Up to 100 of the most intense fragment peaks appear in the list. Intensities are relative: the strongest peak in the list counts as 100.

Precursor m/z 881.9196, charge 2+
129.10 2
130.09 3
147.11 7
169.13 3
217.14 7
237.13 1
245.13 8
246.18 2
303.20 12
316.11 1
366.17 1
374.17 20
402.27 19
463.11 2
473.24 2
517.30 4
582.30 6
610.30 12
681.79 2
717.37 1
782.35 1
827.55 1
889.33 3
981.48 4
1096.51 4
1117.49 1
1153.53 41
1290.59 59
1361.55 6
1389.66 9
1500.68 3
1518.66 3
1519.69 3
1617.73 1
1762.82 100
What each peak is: 1762.82 = precursor, 1290.59 = y12, 1153.53 = y11, 374.17 = b3, 402.27 = y4, 303.20 = y3, 610.30 = b5, 1389.66 = y13, 245.13 = b2, 147.11 = y1, 217.14 = a2, 1361.55 = b12, 582.30 = a5, 517.30 = y5, 1096.51 = y10, 981.48 = y9, 130.09 = y1-NH3, 1500.68 = y14-H2O, 246.18 = y2, 473.24 = b4, 129.10 = y1-H2O, 366.17 = internal EVH, 1117.49 = b10, 782.35 = b7, 237.13 = internal VH, 717.37 = y7, 316.11 = internal AED
Sequence: LMEVHGDYTAEDVGVK - 99%
Mods: none | Formula: C76H119N19O27S | Error: +0.2 ppm | Backbone bonds with an ion: 13 of 15 | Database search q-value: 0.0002 | Neutral mass: 1761.825 Da | Residues whose order the peaks leave open: L1-M2, Y8-T9

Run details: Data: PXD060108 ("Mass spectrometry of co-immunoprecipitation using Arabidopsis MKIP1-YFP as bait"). The sample is from Arabidopsis thaliana. Recorded for this sample: strain: Col-0; extract: anti-YFP co-immunoprecipitate. Digestion protease: trypsin. MS instrument: Q Exactive. Where isotope peaks gave a fragment's charge, it was converted to its singly charged m/z.